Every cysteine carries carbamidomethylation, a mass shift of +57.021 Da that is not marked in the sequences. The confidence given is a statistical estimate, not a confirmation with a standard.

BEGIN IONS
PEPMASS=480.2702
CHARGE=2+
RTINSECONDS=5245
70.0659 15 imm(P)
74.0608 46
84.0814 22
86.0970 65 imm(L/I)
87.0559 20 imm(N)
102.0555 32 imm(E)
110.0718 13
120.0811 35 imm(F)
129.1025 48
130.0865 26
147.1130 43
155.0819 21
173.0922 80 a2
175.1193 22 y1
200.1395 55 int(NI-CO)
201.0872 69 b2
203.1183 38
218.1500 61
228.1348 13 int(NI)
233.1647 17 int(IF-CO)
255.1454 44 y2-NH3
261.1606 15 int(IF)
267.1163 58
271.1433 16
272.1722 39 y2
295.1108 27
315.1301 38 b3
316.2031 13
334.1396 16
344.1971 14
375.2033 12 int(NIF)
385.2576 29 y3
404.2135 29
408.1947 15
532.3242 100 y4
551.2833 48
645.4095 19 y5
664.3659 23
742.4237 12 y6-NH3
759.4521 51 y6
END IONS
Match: AENIFLPR
Posterior probability: 0.99
Mods: none
Chemical formula: C44H70N12O12
Calculated monoisotopic mass: 958.5236 Da
Mass error: +2.3 ppm
Intensity explained: 58%
Precursor neutral mass: 958.526 Da
Residues whose order the peaks leave open: A1-E2

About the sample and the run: Species in the dataset: Caenorhabditis elegans and Homo sapiens. Proteins were cut into peptides with trypsin. These are HCD spectra acquired on Q Exactive HF.